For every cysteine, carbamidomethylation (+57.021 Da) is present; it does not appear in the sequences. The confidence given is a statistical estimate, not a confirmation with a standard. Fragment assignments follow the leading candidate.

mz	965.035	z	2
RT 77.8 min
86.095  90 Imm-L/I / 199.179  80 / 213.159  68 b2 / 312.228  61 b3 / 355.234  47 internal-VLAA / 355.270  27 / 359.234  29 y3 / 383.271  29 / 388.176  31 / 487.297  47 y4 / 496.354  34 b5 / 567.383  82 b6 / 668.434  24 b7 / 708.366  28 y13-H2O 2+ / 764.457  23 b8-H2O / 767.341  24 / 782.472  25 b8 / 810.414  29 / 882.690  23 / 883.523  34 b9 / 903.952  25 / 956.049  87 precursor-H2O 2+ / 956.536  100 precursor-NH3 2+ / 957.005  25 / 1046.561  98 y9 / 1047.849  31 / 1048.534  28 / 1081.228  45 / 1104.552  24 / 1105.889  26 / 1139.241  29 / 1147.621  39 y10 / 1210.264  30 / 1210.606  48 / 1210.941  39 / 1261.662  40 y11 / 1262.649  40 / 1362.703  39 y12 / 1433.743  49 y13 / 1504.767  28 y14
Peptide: VLVLAATNTPYALDQAIR (fairly high)
PTMs: none
Chemical formula: C87H145N23O26
Share of listed intensity explained: 63%
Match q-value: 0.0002
Protein match: Vacuolar protein sorting-associated protein 4 (L484_022368, W9QRN7)
Stretches of unproven order: V1-L2, P10-D14, A16-R18

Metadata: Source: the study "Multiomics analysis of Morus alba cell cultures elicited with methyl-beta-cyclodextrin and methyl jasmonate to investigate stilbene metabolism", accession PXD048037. The sample was obtained from Morus alba. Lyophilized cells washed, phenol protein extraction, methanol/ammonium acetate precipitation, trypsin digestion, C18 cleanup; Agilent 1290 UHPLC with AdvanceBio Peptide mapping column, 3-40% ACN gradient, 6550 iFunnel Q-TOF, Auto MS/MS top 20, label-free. Recorded for this sample: material: suspension culture cells; extract: total protein, phenol extraction, tryptic digest; time: 72 h. Peptides were produced with trypsin as the protease. Peptides were fragmented with CID and the spectra were recorded on 6550 iFunnel Q-TOF LC/MS.